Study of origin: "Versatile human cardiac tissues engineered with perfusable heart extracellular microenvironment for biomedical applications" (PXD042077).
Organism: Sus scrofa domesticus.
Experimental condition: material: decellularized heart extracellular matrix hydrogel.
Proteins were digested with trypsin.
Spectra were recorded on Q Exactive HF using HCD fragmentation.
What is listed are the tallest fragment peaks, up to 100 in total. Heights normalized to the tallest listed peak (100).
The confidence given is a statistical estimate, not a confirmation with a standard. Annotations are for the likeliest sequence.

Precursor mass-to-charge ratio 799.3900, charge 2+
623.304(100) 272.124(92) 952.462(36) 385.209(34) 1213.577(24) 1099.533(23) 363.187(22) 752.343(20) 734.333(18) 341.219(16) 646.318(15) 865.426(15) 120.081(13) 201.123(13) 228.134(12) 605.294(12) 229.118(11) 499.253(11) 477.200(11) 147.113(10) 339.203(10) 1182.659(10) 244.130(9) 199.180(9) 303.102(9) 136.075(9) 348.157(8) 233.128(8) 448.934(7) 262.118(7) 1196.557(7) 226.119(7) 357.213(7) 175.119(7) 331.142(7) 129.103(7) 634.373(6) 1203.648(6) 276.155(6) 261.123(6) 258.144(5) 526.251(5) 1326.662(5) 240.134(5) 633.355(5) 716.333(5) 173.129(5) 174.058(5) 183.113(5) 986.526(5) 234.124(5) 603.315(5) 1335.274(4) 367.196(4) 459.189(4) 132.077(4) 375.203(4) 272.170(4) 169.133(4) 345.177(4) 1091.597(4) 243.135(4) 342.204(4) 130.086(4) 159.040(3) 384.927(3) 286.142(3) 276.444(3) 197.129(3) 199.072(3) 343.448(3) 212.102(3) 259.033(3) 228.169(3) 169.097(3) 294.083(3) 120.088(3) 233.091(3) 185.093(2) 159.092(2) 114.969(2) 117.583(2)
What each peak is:
ion	m/z
y1 +K	147.113
y2 +E	276.155
y3 +S	363.187
y4 +Y	526.251
y5 +P	623.304
y6 +E	752.343
y7 +L	865.426
y8 +S	952.462
y9 +F	1099.533
y10 +N	1213.577
y11 +L	1326.662
b1 +(carb)-D	159.040
b2 +L	272.124
b3 +L	385.209
b4 +N	499.253
b5 +F	646.318
y1-H2O	129.103
y1-NH3	130.086
y2-H2O	258.144
y3-H2O	345.177
y5-H2O	605.294
y6-H2O	734.333
y10-NH3	1196.557
b3-H2O	367.196
a2	244.130
a3	357.213
internal-SL-CO	173.129
internal-SL-H2O	183.113
internal-SL	201.123
internal-LN	228.134
internal-PY-CO	233.128
internal-NF-CO	234.124
internal-LE	243.135
internal-PY	261.123
internal-NF	262.118
internal-LLN	341.219
internal-PYS	348.157
internal-LNF	375.203
internal-EPYS	477.200
F immonium	120.081
Y immonium	136.075
Top hit: (carb)-DLLNFSLEPYSEK
Probability: 85%
Alternative assignments: n/a
PTMs: carbamylation on the N-terminus
Mass error: -1.1 ppm
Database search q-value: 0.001
Source protein: Protein-glutamine gamma-glutamyltransferase 2 (TGM2, A0A0B8RZZ6)
Residues: 528-540
Taxon: Sus scrofa
Order not fixed by the main ion series: none